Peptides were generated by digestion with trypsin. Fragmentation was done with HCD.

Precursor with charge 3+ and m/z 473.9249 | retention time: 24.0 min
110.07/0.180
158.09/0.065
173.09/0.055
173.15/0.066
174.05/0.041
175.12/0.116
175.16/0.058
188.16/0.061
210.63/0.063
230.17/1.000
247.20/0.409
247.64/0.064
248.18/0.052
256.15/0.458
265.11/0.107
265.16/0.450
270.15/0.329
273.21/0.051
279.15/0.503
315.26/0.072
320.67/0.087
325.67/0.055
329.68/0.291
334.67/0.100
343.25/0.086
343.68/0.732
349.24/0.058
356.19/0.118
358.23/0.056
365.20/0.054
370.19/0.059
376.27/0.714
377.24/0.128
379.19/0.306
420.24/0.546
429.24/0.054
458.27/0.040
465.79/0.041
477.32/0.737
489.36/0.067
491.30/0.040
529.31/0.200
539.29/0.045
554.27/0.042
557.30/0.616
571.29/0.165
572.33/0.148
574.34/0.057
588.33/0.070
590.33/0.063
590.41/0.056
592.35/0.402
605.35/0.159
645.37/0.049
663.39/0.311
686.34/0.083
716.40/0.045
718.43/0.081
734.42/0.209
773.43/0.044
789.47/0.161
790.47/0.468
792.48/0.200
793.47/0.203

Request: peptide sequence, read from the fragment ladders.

Precursor m/z 473.9249, charge 3+, neutral mass 1418.753 Da.

For the y series, read from the C-terminus and start from water plus a proton (19.018):
y1 376.27: +357.25 = K(+229.16)
y2 477.32: +101.05 = T
y3 592.35: +115.03 = D
y4 663.39: +71.04 = A
y5 734.42: +71.03 = A
Difference between MH+ and the last y ion: 685.34 = an unassigned stretch

From a start of one proton (1.007), the b ions read from the N-terminal end:
b1 420.24: +419.23 = W(+3.99) with the terminal +229.16
b2 557.30: +137.06 = H
b3 686.34: +129.04 = E

The peptide [TMT6plex]-W[Trp->Kynurenin]HEAADTK[TMT6plex] is the match, with a theoretical mass of 1418.756 Da.

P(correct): 90%
Annotated peaks:
m/z 376.27: y1+
m/z 477.32: y2+
m/z 592.35: y3+
m/z 663.39: y4+
m/z 734.42: y5+
m/z 420.24: b1+
m/z 557.30: b2+
m/z 279.15: b2++
m/z 686.34: b3+
m/z 343.68: b3++
m/z 379.19: b4++
m/z 574.34: y3-H2O+
m/z 645.37: y4-H2O+
m/z 539.29: b2-H2O+
m/z 270.15: b2-H2O++
m/z 334.67: b3-H2O++
m/z 370.19: b4-H2O++
m/z 529.31: a2+
m/z 110.07: imm. H
m/z 230.17: intact tag